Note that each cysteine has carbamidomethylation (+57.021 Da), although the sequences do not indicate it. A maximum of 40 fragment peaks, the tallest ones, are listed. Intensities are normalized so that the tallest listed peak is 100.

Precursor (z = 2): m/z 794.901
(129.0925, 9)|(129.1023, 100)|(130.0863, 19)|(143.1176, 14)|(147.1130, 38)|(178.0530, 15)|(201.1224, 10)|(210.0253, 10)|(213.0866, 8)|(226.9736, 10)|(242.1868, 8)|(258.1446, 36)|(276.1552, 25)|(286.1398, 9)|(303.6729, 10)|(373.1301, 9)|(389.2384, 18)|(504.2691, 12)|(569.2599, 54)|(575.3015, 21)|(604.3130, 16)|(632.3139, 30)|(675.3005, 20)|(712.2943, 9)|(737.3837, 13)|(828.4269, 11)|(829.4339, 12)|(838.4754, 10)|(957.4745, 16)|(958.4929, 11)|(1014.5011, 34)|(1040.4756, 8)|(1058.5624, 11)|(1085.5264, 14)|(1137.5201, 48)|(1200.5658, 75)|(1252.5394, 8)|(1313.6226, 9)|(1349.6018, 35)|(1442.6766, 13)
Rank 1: DRFNVPVADADIEK (confidence 0.99)
Mods: none; Elemental formula: C69H109N19O24; Calculated monoisotopic mass: 1587.7893 Da; Matched intensity: 59%; Bond coverage: 8 of 13; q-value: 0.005; Neutral mass: 1587.787 Da; Order taken from the database: R2-V5, P6-V7, A8-D9
Annotated peaks: y1-H2O 129.1023 | b11 1200.5658 | y1 147.1130 | y2-H2O 258.1446 | b9 1014.5011 | b5 632.3139 | y2 276.1552 | y5 575.3015 | y1-NH3 130.0863 | y3 389.2384 | y9 957.4745 | b10 1085.5264 | b13 1442.6766 | y13++ 737.3837 | y4 504.2691 | b7 828.4269 | b12 1313.6226 | internal-VAD 286.1398

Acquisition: Proteolytic enzyme: trypsin. MS instrument: Q Exactive.